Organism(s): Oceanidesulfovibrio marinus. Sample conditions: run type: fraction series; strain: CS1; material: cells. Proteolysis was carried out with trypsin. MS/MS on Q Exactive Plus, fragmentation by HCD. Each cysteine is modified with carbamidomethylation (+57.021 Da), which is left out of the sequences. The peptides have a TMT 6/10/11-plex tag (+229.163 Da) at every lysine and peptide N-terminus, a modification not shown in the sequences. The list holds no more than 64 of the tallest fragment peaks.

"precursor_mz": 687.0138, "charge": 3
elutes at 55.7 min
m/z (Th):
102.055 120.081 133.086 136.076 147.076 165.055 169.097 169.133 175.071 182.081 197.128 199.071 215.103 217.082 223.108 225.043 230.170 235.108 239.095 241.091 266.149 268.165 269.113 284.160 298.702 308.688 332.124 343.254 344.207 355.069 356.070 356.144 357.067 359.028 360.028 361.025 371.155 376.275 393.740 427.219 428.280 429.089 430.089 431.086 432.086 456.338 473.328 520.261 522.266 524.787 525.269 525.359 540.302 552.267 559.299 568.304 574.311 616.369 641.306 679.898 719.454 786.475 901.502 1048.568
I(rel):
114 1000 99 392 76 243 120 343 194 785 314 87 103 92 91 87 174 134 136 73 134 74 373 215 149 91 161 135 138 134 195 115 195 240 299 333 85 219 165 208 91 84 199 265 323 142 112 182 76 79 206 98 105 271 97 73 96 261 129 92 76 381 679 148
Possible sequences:
1. ILCAVDFSEATAPVSSY | high
Monoisotopic mass: 2058.0182 Da | Bond coverage: 10 of 16 | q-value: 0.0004 | Protein match: Universal stress protein (DQK91_03700, A0A6P1ZKZ7) | Precursor neutral mass: 2058.020 Da | Residues whose order the peaks leave open: A4-V5, S8-A12, P13-V14
Fragment matches: 182.081 (y1), 269.113 (y2), 356.144 (y3), 552.267 (y5), 343.254 (b1), 456.338 (b2), 616.369 (b3), 786.475 (b5), 901.502 (b6), 1048.568 (b7), 266.149 (internal-PVS-H2O), 268.165 (internal-APV), 284.160 (internal-PVS), 102.055 (Imm-E), 120.081 (Imm-F), 136.076 (Imm-Y), 230.170 (intact tag)